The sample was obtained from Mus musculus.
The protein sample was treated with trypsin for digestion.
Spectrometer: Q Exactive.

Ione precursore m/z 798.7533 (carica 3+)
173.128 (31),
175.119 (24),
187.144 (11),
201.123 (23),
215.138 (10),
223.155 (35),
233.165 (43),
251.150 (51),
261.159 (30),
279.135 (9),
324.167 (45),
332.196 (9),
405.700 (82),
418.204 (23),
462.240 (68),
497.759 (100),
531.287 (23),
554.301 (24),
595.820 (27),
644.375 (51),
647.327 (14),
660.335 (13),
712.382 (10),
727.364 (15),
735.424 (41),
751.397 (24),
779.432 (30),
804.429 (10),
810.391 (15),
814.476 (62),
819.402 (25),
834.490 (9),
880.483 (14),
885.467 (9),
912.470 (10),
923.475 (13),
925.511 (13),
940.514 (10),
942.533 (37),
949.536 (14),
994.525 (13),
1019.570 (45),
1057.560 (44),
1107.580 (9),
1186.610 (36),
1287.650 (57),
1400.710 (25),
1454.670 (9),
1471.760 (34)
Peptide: HLTTGHYLALTEDQGLLLQDR (firm, 99%)
PTMs: none
Molecular formula: C105H168N30O34
Calculated mass: 2393.2339 Da
Share of listed intensity explained: 70%
Bond coverage: 15 of 20
Organism: Mus musculus
Order taken from the database: H1-L2, T3-H6, Q19-D20
Labelled peaks:
175.119 → y1+
187.144 → int. LT-CO
215.138 → int. LT
223.155 → a2+
251.150 → b2+
324.167 → b6++
405.700 → b7++
418.204 → y3+
462.240 → b8++
497.759 → b9++
531.287 → y4+
554.301 → b10++
595.820 → b11-H2O++
644.375 → y5+
647.327 → b6+
660.335 → b12-H2O++
810.391 → b7+
814.476 → y7+
819.402 → b15++
923.475 → b8+
925.511 → y8-NH3+
942.533 → y8+
994.525 → b9+
1057.560 → y9+
1107.580 → b10+
1186.610 → y10+
1287.650 → y11+
1471.760 → y13+